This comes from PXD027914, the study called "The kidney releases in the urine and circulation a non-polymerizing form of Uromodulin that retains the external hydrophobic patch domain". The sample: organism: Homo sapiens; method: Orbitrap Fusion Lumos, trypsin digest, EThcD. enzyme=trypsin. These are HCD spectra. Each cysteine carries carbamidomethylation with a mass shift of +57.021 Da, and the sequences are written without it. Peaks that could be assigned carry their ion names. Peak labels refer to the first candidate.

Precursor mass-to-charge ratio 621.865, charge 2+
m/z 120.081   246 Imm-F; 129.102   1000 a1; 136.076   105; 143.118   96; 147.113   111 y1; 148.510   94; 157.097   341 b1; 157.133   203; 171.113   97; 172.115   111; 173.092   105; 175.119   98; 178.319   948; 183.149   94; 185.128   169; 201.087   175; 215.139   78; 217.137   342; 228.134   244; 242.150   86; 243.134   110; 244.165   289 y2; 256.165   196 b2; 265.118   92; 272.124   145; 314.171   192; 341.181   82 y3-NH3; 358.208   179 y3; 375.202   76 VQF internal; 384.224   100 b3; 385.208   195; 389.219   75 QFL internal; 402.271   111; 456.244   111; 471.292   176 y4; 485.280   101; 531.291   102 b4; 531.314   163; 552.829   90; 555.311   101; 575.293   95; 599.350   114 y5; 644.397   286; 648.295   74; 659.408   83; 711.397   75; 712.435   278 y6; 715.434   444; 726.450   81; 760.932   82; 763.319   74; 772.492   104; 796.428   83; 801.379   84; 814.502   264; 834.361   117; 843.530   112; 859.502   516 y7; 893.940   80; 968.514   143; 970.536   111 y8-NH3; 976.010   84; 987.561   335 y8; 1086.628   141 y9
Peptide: [Carbamyl]-IVQFLQLNPK
P(correct): 0.45
Not ruled out: [Carbamyl]-LVQFLQLNPK - 0.45
I/L variants: identical fragment masses.
Neutral mass: 1241.715 Da